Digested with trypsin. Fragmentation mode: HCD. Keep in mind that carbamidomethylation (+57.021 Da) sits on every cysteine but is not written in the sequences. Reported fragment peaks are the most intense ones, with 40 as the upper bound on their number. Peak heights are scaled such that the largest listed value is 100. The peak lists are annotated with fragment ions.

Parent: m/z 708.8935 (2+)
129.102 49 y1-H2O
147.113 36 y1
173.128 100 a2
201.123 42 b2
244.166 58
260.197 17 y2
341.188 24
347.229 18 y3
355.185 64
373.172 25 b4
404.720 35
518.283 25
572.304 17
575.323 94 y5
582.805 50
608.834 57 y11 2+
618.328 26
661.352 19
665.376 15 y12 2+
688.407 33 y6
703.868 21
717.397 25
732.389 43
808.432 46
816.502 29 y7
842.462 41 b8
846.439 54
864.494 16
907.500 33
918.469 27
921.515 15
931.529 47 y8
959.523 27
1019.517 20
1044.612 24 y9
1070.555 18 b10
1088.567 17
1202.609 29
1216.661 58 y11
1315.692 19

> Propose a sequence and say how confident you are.
1) SLGDLDKLPMSLK, 0.99
Probably co-isolated: KGGEISHVLNEIEVTCLPK (3+), giving y2 244.166, b6 572.304, y5 618.328, y6 717.397, b8 808.432, y7 846.439, b9 921.515, y8 959.523, y9 1088.567, y10 1202.609, y11 1315.692